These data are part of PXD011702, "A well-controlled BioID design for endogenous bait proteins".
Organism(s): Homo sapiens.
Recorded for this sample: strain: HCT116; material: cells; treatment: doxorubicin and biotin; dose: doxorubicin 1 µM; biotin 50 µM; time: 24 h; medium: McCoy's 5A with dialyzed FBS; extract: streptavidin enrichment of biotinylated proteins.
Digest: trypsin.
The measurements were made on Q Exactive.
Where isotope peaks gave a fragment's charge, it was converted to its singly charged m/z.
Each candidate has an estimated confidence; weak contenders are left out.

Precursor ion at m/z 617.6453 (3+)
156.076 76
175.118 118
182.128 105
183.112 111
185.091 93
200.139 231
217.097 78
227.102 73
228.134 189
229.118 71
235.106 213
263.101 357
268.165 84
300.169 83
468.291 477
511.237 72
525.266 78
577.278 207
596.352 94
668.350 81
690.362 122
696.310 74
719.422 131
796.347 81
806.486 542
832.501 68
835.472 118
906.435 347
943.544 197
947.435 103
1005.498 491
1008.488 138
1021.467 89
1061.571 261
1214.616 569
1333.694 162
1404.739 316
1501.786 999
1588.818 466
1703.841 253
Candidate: FDSPAFQDHPLQPPVR [0.99]
PTMs: none
Error: +1.6 ppm
Share of listed intensity explained: 52%
From protein: E3 ubiquitin/ISG15 ligase TRIM25 (TRIM25, Q14258)
Position in protein: 135-150
Order not shown by the fragments: F6-D8, P10-L11, P13-V15
Annotated peaks: {"175.118": "y1", "468.291": "y4", "596.352": "y5", "806.486": "y7", "943.544": "y8", "1333.694": "y11", "1404.739": "y12", "1501.786": "y13", "1588.818": "y14", "1703.841": "y15", "263.101": "b2", "235.106": "a2", "185.091": "internal SP", "696.310": "internal PAFQDH"}